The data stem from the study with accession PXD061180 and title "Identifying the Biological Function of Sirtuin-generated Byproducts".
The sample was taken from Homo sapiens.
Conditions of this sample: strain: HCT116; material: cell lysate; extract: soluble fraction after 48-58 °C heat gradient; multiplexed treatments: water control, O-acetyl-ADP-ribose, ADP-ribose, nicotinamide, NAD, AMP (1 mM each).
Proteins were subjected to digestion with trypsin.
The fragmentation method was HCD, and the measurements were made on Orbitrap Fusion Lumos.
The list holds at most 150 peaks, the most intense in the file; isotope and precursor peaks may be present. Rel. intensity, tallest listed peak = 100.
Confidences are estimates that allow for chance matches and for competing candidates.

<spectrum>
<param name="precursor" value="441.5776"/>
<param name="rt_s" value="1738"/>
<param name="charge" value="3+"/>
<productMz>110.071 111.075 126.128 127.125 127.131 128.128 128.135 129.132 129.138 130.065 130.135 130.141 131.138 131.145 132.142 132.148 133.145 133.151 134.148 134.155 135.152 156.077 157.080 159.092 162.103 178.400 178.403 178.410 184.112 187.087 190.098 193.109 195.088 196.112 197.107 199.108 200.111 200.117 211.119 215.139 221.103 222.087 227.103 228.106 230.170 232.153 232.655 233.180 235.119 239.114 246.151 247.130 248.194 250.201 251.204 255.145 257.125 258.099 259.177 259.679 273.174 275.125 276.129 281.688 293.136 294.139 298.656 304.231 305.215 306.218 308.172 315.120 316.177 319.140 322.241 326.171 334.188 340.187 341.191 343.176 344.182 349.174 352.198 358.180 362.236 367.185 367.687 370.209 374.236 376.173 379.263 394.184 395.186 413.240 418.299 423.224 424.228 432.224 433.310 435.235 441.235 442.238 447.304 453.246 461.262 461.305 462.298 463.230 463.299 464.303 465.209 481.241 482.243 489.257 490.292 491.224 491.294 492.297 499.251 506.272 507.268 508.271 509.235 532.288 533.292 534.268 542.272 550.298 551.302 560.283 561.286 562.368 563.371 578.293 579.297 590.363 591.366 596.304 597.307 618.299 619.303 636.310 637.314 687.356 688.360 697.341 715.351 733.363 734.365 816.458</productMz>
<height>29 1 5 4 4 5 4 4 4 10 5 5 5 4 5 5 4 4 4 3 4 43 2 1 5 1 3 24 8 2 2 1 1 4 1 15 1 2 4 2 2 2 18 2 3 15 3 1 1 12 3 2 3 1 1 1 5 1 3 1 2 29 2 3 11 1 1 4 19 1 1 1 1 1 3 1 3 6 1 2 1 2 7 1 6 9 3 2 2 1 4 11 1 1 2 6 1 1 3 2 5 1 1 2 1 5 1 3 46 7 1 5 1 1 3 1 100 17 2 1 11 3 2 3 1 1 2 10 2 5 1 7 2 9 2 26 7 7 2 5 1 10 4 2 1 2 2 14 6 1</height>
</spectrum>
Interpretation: (+304.21)-WVPEITHH (confident, 99%)
Calculated mass: 1321.7104 Da; Error: +0.5 ppm; Explained intensity: 73%; Organism: Homo sapiens; Precursor neutral mass: 1321.711 Da
Annotation: 491.294 b1, 463.299 a1, 156.077 y1, 110.071 imm. H, 275.125 y2-H2O, 590.363 b2, 305.215 intact tag, 227.103 int(PE), 492.297 b1 13C, 199.108 int(PE-CO), 733.363 y6, 239.114 int(TH), 394.184 y3, 507.268 y4, 293.136 y2, 636.310 y5, 578.293 int(PEITH), 367.185 y6^2+, 464.303 a1 13C, 562.368 a2, 352.198 int(ITH), 591.366 b2 13C, 340.187 int(PEI), 734.365 y6 13C, 481.241 int(EITH), 132.142 tag reporter, 130.141 tag reporter, 128.128 tag reporter, 618.299 y5-H2O, 126.128 tag reporter, 441.235 int(PEIT), 132.148 tag reporter, 131.138 tag reporter, 130.135 tag reporter, 127.131 tag reporter, 135.152 tag reporter, 131.145 tag reporter, 127.125 tag reporter, 129.138 tag reporter, 129.132 tag reporter, 134.148 tag reporter, 128.135 tag reporter, 133.151 tag reporter, 133.145 tag reporter, 637.314 y5 13C, 211.119 int(TH-CO), 334.188 int(ITH-H2O), 134.155 tag reporter, 508.271 y4 13C, 367.687 y6^2+ 13C, 276.129 y2-H2O 13C, 157.080 y1 13C, 215.139 int(IT), 563.371 a2 13C, 579.297 int(PEITH) 13C, 221.103 int(TH-H2O), 715.351 y6-H2O, 228.106 int(PE) 13C, 376.173 y3-H2O, 816.458 b4, 344.182 int(EIT), 619.303 y5-H2O 13C, 294.139 y2 13C, 159.092 imm. W, 306.218 intact tag 13C, 489.257 y4-H2O, 111.075 imm. H 13C, 442.238 int(PEIT) 13C, 358.180 y6-H2O^2+, 482.243 int(EITH) 13C, 341.191 int(PEI) 13C, 395.186 y3 13C, 326.171 int(VPE), 200.111 int(PE-CO) 13C